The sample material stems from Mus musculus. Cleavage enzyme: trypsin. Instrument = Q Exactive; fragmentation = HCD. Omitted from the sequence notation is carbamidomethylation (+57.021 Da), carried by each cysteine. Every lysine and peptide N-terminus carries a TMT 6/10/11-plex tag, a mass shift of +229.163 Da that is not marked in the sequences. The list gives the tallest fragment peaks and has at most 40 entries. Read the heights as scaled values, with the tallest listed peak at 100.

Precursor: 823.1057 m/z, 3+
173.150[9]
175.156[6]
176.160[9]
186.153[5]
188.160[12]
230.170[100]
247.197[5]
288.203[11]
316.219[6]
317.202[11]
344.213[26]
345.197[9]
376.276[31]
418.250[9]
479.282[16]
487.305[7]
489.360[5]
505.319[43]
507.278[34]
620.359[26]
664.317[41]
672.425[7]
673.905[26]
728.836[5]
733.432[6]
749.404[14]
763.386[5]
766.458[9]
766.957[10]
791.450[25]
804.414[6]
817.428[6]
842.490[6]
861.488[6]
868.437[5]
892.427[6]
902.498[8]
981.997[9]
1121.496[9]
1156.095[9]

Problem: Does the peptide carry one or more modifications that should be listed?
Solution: No.

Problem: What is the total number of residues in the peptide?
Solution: The peptide has 15 residues.

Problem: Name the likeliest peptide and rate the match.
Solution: STMDVENDKQQLDEK
How sure: 99%

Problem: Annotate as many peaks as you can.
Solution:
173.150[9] n/a
175.156[6] n/a
176.160[9] n/a
186.153[5] n/a
188.160[12] n/a
230.170[100] whole tag
247.197[5] n/a
288.203[11] n/a
316.219[6] n/a
317.202[11] b1
344.213[26] n/a
345.197[9] n/a
376.276[31] y1
418.250[9] b2
479.282[16] n/a
487.305[7] y2-H2O
489.360[5] n/a
505.319[43] y2
507.278[34] n/a
620.359[26] n/a
664.317[41] b4
672.425[7] n/a
673.905[26] y7^2
728.836[5] n/a
733.432[6] y4
749.404[14] n/a
763.386[5] b5
766.458[9] n/a
766.957[10] n/a
791.450[25] n/a
804.414[6] n/a
817.428[6] precursor-NH3^3
842.490[6] n/a
861.488[6] y5
868.437[5] n/a
892.427[6] b6
902.498[8] y11^2
981.997[9] b13^2
1121.496[9] b8
1156.095[9] n/a

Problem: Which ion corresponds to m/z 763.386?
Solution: m/z 763.386, ion b5, the first 5 residues (STMDV), charge 1+.